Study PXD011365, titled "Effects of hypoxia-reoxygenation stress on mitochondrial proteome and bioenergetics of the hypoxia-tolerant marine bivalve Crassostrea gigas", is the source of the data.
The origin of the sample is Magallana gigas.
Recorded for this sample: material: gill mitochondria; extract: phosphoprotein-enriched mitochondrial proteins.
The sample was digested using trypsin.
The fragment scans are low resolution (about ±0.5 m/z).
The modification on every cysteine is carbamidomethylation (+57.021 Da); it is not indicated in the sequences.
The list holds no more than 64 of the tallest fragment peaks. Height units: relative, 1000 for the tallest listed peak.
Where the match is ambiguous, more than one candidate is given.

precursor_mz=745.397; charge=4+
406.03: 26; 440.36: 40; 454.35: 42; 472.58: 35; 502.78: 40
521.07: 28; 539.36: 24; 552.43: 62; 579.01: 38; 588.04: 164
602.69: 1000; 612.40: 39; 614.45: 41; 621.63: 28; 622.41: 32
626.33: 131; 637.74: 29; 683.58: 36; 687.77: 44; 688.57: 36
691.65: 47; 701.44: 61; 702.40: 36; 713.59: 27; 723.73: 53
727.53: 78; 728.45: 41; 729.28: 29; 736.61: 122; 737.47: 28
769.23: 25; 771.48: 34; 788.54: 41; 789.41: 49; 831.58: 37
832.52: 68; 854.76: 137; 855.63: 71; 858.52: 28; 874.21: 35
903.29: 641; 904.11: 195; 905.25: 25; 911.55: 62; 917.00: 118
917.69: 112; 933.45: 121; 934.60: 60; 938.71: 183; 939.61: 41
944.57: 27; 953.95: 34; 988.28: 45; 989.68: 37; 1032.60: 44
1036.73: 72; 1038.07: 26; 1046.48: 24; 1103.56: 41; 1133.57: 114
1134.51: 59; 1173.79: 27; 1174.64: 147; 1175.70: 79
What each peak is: y(17)+++ = 602.69; y(17)++ = 903.29; y(18)++ = 938.71; b(11)++ = 588.04; b(11) = 1174.64; y(16)++ = 854.76; y(18)+++ = 626.33; y(26)+++ = 917.00; y(22)++ = 1133.57; b(11) isotope = 1175.70; y(20)++ = 1036.73; b(10) = 1103.56
Likeliest peptide: TEQEKPPPPVAPPAGPSNLKPSLDQIDR [90%]
Modifications: none; Formula: C131H212N36O43; Share of listed intensity explained: 53%; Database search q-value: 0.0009; Measured neutral mass: 2977.559 Da; Order not fixed by the main ion series: T1-E2, Q3-P6, P9-V10, P13-R28